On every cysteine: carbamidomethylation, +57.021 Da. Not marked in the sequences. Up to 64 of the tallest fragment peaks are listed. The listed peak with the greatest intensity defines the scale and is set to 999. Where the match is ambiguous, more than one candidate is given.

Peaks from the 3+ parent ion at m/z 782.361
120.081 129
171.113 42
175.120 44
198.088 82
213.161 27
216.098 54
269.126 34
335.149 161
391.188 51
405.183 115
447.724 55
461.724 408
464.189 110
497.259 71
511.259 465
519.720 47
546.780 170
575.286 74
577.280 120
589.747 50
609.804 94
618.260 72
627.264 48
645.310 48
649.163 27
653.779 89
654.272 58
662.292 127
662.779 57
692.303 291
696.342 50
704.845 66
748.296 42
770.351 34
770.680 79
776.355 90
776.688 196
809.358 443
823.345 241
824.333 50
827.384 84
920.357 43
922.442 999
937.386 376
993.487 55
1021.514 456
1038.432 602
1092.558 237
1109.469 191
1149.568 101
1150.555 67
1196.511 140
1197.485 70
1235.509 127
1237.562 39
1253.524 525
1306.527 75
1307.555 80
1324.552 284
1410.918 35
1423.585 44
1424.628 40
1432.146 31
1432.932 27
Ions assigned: {"imm. F": 120.081, "VA internal": 171.113, "y1": 175.120, "TN-H2O internal": 198.088, "LV internal": 213.161, "TN internal": 216.098, "y2": 335.149, "b6++": 405.183, "b7++": 461.724, "y3": 464.189, "b8++": 511.259, "y8++": 519.720, "b9++": 546.780, "b10++": 575.286, "y4": 577.280, "y10-H2O++": 589.747, "b11-H2O++": 609.804, "y11-H2O++": 618.260, "y11++": 627.264, "b12-H2O++": 645.310, "y12-H2O++": 653.779, "y12-NH3++": 654.272, "b5": 662.292, "y12++": 662.779, "y5": 692.303, "b13-NH3++": 696.342, "b13++": 704.845, "p-H2O+++": 776.355, "p-NH3+++": 776.688, "b6": 809.358, "y6": 823.345, "b15++": 827.384, "y7-NH3": 920.357, "b7": 922.442, "y7": 937.386, "b8": 1021.514, "y8": 1038.432, "b9": 1092.558, "y9": 1109.469, "b10": 1149.568, "y10": 1196.511, "y11-H2O": 1235.509, "y11": 1253.524, "y12": 1324.552}
Top hit: NRDEFFLVAGSATNMDLECR, secure, 99%
Modifications: only the fixed ones | Formula: C98H153N29O34S2 | Cleavages seen: 15 of 19 | Taxon: Schizosaccharomyces pombe | Stretches of unproven order: N1-F5

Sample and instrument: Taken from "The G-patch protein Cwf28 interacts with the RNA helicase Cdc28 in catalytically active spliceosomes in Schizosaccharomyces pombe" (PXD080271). The sample is from Schizosaccharomyces pombe. Sample conditions: strain: h- cwf28-TAP::KanMX4; genotype: Cwf28 C-terminally TAP-tagged; material: tandem affinity purification eluate from cells; treatment: bait: Cwf28-TAP; medium: YE + 5S, 32 °C; extract: tandem affinity purification, tryptic digest. Enzyme: trypsin. Instrument = LTQ Orbitrap Elite; fragmentation = HCD.